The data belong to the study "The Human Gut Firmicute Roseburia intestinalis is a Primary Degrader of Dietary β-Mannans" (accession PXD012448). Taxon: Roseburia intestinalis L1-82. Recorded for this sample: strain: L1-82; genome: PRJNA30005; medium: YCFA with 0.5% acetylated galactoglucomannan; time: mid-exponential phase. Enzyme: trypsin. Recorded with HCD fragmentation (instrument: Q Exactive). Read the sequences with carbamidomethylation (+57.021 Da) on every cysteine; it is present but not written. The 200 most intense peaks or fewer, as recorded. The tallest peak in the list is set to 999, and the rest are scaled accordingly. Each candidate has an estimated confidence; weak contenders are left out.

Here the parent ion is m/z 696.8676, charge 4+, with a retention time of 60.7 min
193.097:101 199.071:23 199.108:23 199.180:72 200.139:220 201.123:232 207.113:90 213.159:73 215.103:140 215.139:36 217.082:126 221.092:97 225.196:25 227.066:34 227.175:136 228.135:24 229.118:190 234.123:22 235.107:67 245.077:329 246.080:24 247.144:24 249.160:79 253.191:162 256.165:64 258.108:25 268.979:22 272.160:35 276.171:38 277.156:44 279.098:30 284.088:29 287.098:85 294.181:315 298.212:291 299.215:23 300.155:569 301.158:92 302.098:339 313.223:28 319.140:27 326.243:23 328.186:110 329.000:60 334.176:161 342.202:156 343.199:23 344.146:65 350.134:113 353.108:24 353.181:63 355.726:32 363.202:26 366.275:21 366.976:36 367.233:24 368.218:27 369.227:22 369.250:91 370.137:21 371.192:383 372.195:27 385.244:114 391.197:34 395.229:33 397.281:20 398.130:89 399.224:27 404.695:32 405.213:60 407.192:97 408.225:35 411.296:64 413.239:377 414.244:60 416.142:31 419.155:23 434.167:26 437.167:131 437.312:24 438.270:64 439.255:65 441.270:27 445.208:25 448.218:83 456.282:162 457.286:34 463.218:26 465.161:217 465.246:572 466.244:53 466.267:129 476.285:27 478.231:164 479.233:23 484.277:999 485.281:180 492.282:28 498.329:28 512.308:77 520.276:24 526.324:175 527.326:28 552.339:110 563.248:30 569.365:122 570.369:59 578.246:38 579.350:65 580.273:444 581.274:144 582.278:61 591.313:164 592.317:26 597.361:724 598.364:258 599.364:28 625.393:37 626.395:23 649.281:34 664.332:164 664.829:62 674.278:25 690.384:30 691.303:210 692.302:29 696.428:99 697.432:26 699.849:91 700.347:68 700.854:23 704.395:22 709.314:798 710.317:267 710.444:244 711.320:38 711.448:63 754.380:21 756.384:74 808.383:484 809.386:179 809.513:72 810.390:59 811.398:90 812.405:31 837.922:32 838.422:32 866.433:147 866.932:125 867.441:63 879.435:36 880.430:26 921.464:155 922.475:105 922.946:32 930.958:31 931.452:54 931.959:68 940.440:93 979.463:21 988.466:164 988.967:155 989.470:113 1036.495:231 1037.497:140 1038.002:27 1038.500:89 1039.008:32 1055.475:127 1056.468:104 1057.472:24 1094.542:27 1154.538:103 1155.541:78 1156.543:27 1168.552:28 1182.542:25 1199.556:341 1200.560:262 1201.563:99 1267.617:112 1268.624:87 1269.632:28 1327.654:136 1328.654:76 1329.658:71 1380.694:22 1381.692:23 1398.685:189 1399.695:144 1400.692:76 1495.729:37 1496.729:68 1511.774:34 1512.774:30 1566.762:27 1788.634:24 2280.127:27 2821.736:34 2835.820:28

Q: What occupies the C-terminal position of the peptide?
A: Lysine (K).

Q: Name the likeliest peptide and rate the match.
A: IAIADILVDEGYIAKYDIVEDGNFK [0.98]

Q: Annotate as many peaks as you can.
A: y2 (294.18), y3 (408.23), y4 (465.25), y5 (580.27), y6 (709.31), y7 (808.38), y7++ (404.70), y8 (921.46), y9 (1036.50), y10 (1199.56), y11 (1327.65), y11++ (664.33), y12 (1398.69), y12++ (699.85), y13 (1511.77), y13++ (756.38), y14++ (837.92), y15++ (866.43), y16++ (930.96), y17++ (988.47), y19++ (1094.54), b3 (298.21), b4 (369.25), b5 (484.28), b6 (597.36), b7 (710.44), b8 (809.51), y2-H2O (276.17), y2-NH3 (277.16), y3-NH3 (391.20), y4-NH3 (448.22), y5-NH3 (563.25), y6-H2O (691.30), y10-NH3 (1182.54), y17-H2O++ (979.46), b5-H2O (466.27), b6-H2O (579.35), a5 (456.28), a6 (569.37), int(GY-CO) (193.10), int(IL-CO) (199.18), int(AK) (200.14), int(DI-CO) (201.12), int(LV) (213.16), int(VD) (215.10), int(DE-CO) (217.08), int(GY) (221.09), int(DE-H2O) (227.07), int(IL) (227.18), int(DI) (229.12), int(DE) (245.08), int(AIA) (256.17), int(YD) (279.10), int(DEG-H2O) (284.09), int(DGN) (287.10), int(IAD) (300.16), int(DEG) (302.10), int(IAK) (313.22), int(GNF) (319.14), int(ILV) (326.24), int(LVD) (328.19), int(GYI) (334.18), int(DIL) (342.20), int(VDE) (344.15), int(EGY) (350.13), int(AKY) (363.20), int(AIAD) (371.19), int(GYIA) (405.21), int(KYD) (407.19), int(IADI) (413.24), int(EDGN) (416.14), int(DGNF) (434.17), int(DILV) (441.27), int(EGYI) (463.22), int(DEGY) (465.16), int(YIAK) (476.29), int(AKYD) (478.23), int(KYDI) (520.28), int(DE) isotope (246.08), b3 isotope (299.22), int(IAD) isotope (301.16), int(AIAD) isotope (372.20), int(IADI) isotope (414.24), a5 isotope (457.29), int(AKYD) isotope (479.23), b5 isotope (485.28), a6 isotope (570.37), y5 isotope (581.27), y5 2nd isotope (582.28), b6 isotope (598.36), b6 2nd isotope (599.36), y11++ isotope (664.83), y6-H2O isotope (692.30), y12++ isotope (700.35), y12++ 2nd isotope (700.85), y6 isotope (710.32), y6 2nd isotope (711.32), b7 isotope (711.45), y7 isotope (809.39), y7 2nd isotope (810.39), y14++ isotope (838.42), y15++ isotope (866.93), y15++ 2nd isotope (867.44), y8 isotope (922.48), y16++ isotope (931.45), y16++ 2nd isotope (931.96), y17++ isotope (988.97), y17++ 2nd isotope (989.47), y9 isotope (1037.50), y9 2nd isotope (1038.50), y10 isotope (1200.56), y10 2nd isotope (1201.56), y11 isotope (1328.65), y11 2nd isotope (1329.66), y12 isotope (1399.70), y12 2nd isotope (1400.69), y13 isotope (1512.77)

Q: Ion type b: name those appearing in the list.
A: b3, b4, b5, b6, b7 and b8.

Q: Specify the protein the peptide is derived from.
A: Small ribosomal subunit protein uS8 (rpsH, C7GCZ1), residues 34 to 58.

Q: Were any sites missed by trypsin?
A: Number missed: 1, directly after K15.